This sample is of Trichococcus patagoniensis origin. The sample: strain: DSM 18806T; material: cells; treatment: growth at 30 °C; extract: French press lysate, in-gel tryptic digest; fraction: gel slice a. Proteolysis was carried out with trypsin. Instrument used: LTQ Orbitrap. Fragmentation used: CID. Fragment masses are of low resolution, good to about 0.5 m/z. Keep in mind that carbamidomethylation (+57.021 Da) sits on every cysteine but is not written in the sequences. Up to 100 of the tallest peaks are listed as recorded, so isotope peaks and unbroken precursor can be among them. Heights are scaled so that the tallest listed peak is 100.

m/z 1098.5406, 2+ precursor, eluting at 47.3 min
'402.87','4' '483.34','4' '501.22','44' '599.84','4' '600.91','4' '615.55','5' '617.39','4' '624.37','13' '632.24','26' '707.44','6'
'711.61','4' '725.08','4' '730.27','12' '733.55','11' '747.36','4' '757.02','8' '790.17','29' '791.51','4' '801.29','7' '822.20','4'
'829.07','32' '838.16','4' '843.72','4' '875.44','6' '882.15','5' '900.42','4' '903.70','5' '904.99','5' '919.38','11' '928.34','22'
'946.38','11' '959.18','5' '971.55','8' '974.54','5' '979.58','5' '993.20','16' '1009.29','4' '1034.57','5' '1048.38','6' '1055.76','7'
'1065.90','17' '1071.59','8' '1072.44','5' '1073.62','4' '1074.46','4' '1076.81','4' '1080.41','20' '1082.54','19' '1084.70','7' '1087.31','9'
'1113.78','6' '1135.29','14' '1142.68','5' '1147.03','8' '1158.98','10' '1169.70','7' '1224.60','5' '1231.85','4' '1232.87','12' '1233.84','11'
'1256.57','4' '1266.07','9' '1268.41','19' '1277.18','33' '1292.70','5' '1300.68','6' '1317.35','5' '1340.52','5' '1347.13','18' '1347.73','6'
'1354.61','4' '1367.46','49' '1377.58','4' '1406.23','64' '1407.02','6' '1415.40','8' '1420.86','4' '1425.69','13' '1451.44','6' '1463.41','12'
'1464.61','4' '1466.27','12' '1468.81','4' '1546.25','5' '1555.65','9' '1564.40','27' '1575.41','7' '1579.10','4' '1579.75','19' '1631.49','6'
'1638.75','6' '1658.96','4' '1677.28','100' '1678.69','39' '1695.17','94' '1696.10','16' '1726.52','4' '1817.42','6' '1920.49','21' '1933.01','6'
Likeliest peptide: M(ox)VDGVVLVVDAYEGTMPQTR
Assignment confidence: firm
Elemental formula: C94H154N24O32S2; Calculated mass: 2195.0602 Da; Error: +2.9 ppm; Explained intensity: 39%; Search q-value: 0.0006; Protein: Large ribosomal subunit assembly factor BipA (bipA, A0A2T5IRC9); Protein positions: 93-112; Protein's organism: Trichococcus patagoniensis; Order not shown by the fragments: M1-V5, D10-A11, P17-R20
Peak labels: 501.22: y4+, 632.24: y5+ +M, 790.17: y7+ +GT, 919.38: y8+ +E, 1082.54: y9+ +Y, 1268.41: y11+ +DA, 1367.46: y12+ +V, 1466.27: y13+ +V, 1579.75: y14+ +L, 1678.69: y15+ +V, 730.27: b7+, 829.07: b8+ +V, 928.34: b9+ +V, 1406.23: b13+, 1463.41: b14+ +G, 1564.40: b15+ +T, 1135.29: y10-H2O+, 801.29: a8+, 900.42: a9+, 733.55: y13++ or y6+, 1464.61: b14+ M+1